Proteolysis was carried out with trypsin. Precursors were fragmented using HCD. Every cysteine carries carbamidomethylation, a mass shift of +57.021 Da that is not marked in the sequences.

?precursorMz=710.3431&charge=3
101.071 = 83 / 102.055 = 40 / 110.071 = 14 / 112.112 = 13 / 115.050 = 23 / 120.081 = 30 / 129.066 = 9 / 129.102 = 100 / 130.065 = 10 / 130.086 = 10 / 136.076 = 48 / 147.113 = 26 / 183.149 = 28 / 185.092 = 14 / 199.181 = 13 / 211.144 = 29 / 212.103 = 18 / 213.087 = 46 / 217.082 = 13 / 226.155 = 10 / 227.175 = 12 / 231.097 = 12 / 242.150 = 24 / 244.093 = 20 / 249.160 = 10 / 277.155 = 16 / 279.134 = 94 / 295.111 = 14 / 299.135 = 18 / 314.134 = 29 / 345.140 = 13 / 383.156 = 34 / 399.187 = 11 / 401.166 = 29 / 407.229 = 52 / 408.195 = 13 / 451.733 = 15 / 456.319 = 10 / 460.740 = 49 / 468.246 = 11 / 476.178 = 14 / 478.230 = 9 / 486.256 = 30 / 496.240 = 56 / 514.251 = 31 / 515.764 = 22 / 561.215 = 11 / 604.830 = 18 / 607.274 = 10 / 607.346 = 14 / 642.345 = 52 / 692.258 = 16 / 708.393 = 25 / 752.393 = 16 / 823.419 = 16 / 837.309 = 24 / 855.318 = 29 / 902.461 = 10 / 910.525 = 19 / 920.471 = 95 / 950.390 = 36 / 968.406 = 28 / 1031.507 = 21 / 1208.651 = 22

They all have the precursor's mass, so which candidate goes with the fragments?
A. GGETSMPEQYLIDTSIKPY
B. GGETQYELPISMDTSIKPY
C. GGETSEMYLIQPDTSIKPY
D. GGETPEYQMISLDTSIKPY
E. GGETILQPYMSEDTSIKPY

Option: C; peptide: GGETSEMYLIQPDTSIKPY.

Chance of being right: 99%
Matched peaks:
920.471,y8
279.134,y2
101.071,Imm-Q
407.229,y3
642.345,int PDTSIK
460.740,y8^2+
136.076,Imm-Y
102.055,Imm-E
950.390,b9-18
514.251,int PDTSI
314.134,int PDT
855.318,b8
401.166,int PDTS
968.406,b9
708.393,y6
837.309,b8-18
115.050,b2
515.764,y9-18^2+
1031.507,y9-17
244.093,b3
823.419,y7
692.258,b7
451.733,y8-18^2+
607.346,y5
408.195,int MYL
345.140,b4
561.215,b6
902.461,y8-18